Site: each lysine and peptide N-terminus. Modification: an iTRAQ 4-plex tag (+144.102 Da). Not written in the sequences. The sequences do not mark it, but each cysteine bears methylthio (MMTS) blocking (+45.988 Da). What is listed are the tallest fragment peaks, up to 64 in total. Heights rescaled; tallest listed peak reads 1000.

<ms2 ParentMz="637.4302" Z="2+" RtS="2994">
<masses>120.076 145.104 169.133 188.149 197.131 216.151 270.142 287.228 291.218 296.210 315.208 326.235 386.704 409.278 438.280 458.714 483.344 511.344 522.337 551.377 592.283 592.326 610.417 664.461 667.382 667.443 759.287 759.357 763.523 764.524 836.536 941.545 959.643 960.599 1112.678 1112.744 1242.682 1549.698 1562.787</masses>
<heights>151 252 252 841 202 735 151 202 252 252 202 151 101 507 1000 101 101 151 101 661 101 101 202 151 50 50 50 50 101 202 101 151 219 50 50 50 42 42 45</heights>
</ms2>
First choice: AVPVVLLFK
Reliability: 0.99
Modifications: only the fixed ones
Elemental formula: C58[13C]6H108N12[15N]2O12
Calculated monoisotopic mass: 1272.8413 Da
Precursor mass error: +3.6 ppm
Intensity explained: 59%
Bond coverage: 7 of 8
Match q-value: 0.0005
Observed mass: 1272.846 Da
Order not fixed by the main ion series: P3-V4
Assigned peaks: 188.149 -> a1 | 197.131 -> internal VP | 216.151 -> b1 | 287.228 -> a2 | 291.218 -> y1 | 438.280 -> y2 | 483.344 -> a4 | 511.344 -> b4 | 551.377 -> y3 | 610.417 -> b5 | 664.461 -> y4 | 763.523 -> y5 | 959.643 -> y7

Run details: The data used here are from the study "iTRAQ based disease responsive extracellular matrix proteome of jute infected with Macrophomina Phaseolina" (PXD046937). The biological material was derived from Corchorus olitorius. The sample: run type: fraction series; material: seedling extracellular matrix; extract: CaCl2-extracted cell wall proteins; itraq mix: uninfected control (114), Macrophomina phaseolina infected 24 h (115), 48 h (116), 96 h (117); fraction: SCX fraction 3. The peptides result from digestion with trypsin. Instrument | TripleTOF 6600.